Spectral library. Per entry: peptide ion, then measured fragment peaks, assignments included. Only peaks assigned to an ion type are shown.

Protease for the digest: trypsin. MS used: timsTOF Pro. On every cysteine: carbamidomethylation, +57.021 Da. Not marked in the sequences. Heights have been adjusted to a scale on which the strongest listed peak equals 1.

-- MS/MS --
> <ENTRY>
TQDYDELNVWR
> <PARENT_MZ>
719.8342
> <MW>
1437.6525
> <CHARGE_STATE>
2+
Peak m/z,Relative intensity,assignment
279.09,0.030,internal DY
328.11,0.116,b3-NH3
345.14,0.334,b3
361.20,0.136,y2
460.26,0.147,y3
480.21,0.045,a4
508.20,0.034,b4
539.25,0.050,y8-NH3^2+
557.27,0.040,y4-NH3
574.31,0.303,y4
606.20,0.045,b5-NH3
623.23,0.037,b5
669.31,0.046,y10^2+
687.39,0.340,y5
734.26,0.053,b6-H2O
798.43,0.036,y6-H2O
816.43,0.506,y6
913.46,0.033,y7-H2O
931.46,0.504,y7
1077.49,0.061,y8-NH3
1094.52,0.563,y8
1191.54,0.038,y9-H2O
1209.55,1.000,y9
1319.60,0.172,y10-H2O
1320.59,0.065,y10-NH3
1337.60,0.054,y10
1438.65,0.174,parent
Match confidence: firm, 99%

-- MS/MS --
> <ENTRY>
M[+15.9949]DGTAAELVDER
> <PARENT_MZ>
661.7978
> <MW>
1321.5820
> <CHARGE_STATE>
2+
Peak m/z,Relative intensity,assignment
263.07,0.150,b2
304.16,0.071,y2
403.12,0.060,b4-H2O
419.18,0.102,y3
421.14,0.081,b4
518.26,0.121,y4
631.34,0.309,y5
742.38,0.061,y6-H2O
760.38,0.349,y6
831.42,0.682,y7
902.45,1.000,y8
1060.53,0.089,y10
Match confidence: firm, 99%

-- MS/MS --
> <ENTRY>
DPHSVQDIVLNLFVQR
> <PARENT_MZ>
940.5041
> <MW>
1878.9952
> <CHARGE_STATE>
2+
Peak m/z,Relative intensity,assignment
350.15,0.016,b3
437.17,0.037,b4
536.25,0.064,b5
713.40,0.016,y12-H2O^2+
776.43,0.017,y6
779.34,0.021,b7
874.48,0.056,y15-NH3^2+
889.52,0.019,y7
892.41,0.018,b8
988.59,0.048,y8
1101.67,0.026,y9
1443.82,0.019,y12
1667.91,0.622,y14
1764.97,0.909,y15
1880.00,1.000,parent
Match confidence: firm, 99%

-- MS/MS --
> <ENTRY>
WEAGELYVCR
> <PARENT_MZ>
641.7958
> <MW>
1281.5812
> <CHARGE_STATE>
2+
Peak m/z,Relative intensity,assignment
288.13,0.064,a2
316.13,0.038,b2
355.68,0.063,y5^2+
434.22,0.107,y3
444.19,0.034,b4
597.28,0.225,y4
710.36,0.368,y5
821.38,0.057,y6-H2O
896.42,0.466,y7
967.46,1.000,y8
1078.50,0.081,y9-H2O
1096.51,0.397,y9
Match confidence: firm, 99%